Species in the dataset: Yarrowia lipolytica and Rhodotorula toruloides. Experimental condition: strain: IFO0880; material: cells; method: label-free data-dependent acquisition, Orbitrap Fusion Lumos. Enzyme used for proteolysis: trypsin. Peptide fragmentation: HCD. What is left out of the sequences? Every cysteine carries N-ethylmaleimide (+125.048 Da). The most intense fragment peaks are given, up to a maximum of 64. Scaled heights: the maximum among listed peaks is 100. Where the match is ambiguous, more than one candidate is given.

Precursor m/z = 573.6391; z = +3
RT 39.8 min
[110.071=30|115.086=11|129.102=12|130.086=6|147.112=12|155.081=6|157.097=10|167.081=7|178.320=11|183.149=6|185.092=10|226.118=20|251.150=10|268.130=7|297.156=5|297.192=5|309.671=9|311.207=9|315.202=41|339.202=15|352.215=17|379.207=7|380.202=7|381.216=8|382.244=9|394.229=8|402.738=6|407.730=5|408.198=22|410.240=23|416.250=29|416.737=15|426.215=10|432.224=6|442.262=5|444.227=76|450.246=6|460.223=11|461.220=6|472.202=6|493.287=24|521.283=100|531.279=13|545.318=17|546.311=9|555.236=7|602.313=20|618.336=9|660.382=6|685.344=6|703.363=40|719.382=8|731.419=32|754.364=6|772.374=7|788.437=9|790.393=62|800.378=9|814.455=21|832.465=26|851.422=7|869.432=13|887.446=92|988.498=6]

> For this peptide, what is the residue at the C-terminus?
That is lysine (K).

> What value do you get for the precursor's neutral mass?
Mass (neutral) 1717.895 Da, computed as (m/z − 1.00728) × 3.

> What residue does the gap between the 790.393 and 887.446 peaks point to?
The residue matching the gap of 97.053 is proline (P), residue mass 97.053.

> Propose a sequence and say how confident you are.
AAQHLPLTPSTADTPAK 99%

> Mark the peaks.
- y1, 147.112
- y3, 315.202
- y4, 416.250
- y5, 531.279
- y6, 602.313
- y7, 703.363
- y8, 790.393
- y9, 887.446
- y9(2+), 444.227
- y10, 988.498
- b4, 408.198
- b5, 521.283
- b6, 618.336
- b6(2+), 309.671
- b7, 731.419
- b8, 832.465
- b8(2+), 416.737
- y1-18, 129.102
- y1-17, 130.086
- y3-18, 297.192
- y7-18, 685.344
- y9-18, 869.432
- b8-18, 814.455
- b8-18(2+), 407.730
- a2, 115.086
- a4, 380.202
- a5, 493.287
- int(PS-28), 157.097
- int(PS-18), 167.081
- int(PS), 185.092
- int(HL), 251.150
- int(QHL), 379.207
- int(AQHL), 450.246
- int(PSTAD), 472.202
- immonium H, 110.071

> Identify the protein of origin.
Autophagy-related protein 4 (AAT19DRAFT_13496, A0A2T0AEQ9, Rhodotorula toruloides), residues 947 to 963; it is shared, with other genes numbering 1.

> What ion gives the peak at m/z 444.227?
The identity of the m/z 444.227 peak is y9(2+): the last 9 residues (PSTADTPAK), charge 2+.

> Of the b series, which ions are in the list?
b4, b5, b6, b7 and b8.

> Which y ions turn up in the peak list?
y1, y3, y4, y5, y6, y7, y8, y9 and y10.